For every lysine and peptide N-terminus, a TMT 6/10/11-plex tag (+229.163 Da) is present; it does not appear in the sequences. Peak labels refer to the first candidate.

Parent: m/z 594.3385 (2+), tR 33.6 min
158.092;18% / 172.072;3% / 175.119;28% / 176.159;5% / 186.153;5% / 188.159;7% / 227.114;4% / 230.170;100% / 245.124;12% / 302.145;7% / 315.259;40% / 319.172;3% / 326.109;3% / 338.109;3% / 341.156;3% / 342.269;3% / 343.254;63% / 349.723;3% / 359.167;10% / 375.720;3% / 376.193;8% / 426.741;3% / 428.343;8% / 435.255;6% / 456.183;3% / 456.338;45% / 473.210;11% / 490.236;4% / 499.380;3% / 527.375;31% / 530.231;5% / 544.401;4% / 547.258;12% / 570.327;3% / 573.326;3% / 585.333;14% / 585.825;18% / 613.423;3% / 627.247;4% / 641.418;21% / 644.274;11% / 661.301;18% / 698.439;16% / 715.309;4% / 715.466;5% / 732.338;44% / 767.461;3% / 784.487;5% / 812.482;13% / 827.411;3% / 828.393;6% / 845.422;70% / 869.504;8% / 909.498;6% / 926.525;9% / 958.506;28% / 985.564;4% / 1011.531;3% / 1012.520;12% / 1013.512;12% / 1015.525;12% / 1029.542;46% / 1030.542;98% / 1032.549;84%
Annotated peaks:
175.119	y1 +R
319.172	y3 +GS
376.193	y4 +G
490.236	y5 +N
547.258	y6 +G
661.301	y7 +N
732.338	y8 +A
845.422	y9 +L
343.254	b1 +L
456.338	b2 +L
527.375	b3 +A
641.418	b4 +N
698.439	b5 +G
812.482	b6 +N
869.504	b7 +G
926.525	b8 +G
158.092	y1-NH3
245.124	y2-NH3
302.145	y3-NH3
359.167	y4-NH3
473.210	y5-NH3
530.231	y6-NH3
644.274	y7-NH3
715.309	y8-NH3
827.411	y9-H2O
828.393	y9-NH3
909.498	b8-NH3
315.259	a1
428.343	a2
499.380	a3
613.423	a4
784.487	a6
585.333	parent-H2O^2+
585.825	parent-NH3^2+
172.072	internal-NG
230.170	intact tag
Leading candidate: LLANGNGGSR
Chance of being right: 99%
Calculated mass: 1186.6621 Da
Mass error: +0.3 ppm
Cleavages seen: 9 of 9
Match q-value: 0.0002
Protein match: GM01519p (Pld3, Q9VIF2)
Position in protein: 156-165
Order not shown by the fragments: none

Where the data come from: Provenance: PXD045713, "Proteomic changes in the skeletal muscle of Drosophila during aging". The sample analysed here came from Drosophila melanogaster. Recorded for this sample: run type: fraction series; strain: w1118; material: thorax (skeletal muscle), male; mixed conditions: age 1 week and 8 weeks; fraction: 1. Digest: trypsin. MS2 spectra: HCD, acquired on Orbitrap Fusion.